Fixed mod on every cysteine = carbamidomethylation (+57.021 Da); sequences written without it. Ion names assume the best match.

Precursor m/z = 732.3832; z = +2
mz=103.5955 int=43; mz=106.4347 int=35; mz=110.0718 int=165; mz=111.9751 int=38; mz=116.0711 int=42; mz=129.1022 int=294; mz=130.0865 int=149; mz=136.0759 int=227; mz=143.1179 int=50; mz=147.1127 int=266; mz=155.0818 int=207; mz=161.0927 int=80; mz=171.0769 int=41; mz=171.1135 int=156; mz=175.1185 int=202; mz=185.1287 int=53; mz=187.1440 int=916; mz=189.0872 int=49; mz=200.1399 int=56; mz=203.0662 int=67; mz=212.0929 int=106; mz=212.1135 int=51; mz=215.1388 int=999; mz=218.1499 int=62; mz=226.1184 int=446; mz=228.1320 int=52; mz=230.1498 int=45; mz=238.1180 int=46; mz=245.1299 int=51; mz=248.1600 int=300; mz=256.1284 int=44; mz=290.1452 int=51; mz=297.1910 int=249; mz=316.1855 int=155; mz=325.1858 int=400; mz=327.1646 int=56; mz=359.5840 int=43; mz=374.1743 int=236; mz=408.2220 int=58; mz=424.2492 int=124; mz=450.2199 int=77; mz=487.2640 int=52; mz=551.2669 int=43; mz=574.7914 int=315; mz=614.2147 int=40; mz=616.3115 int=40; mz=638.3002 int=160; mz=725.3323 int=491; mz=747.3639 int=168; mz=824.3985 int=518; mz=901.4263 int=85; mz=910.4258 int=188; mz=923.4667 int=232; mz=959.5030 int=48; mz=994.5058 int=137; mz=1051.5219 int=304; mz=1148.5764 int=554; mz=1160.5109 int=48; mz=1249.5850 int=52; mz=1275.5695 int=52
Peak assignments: 147.1127 (y_1) | 248.1600 (y_2) | 450.2199 (y_4) | 551.2669 (y_5) | 638.3002 (y_6) | 725.3323 (y_7) | 824.3985 (y_8) | 923.4667 (y_9) | 994.5058 (y_10) | 1051.5219 (y_11) | 1148.5764 (y_12) | 574.7914 (y_12 2+) | 215.1388 (b_2) | 316.1855 (b_3) | 129.1022 (y_1-H2O) | 130.0865 (y_1-NH3) | 230.1498 (y_2-H2O) | 616.3115 (y_13-H2O 2+) | 187.1440 (a_2) | 143.1179 (internal AV-CO) | 155.0818 (internal PG) | 161.0927 (internal ST-CO) | 171.0769 (internal ST-H2O) | 171.1135 (internal AV) | 189.0872 (internal ST) | 203.0662 (internal SD) | 226.1184 (internal PGA) | 228.1320 (internal GAV) | 238.1180 (internal TPG-H2O) | 256.1284 (internal TPG) | 325.1858 (internal PGAV) | 327.1646 (internal TPGA)
Suggested sequence: TLTPGAVVSSTSDTK (almost certain, 99%)
Calculated monoisotopic mass: 1462.7515 Da
Explained intensity: 75%
Bond coverage: 12 of 14
Order taken from the database: T1-L2, S12-D13

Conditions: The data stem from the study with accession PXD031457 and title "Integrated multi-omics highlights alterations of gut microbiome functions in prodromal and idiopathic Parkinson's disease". Sample details: organism: human gut metagenome; material: feces; clinical group: idiopathic REM sleep behaviour disorder. Cleaved with trypsin. Which instrument? Q Exactive HF.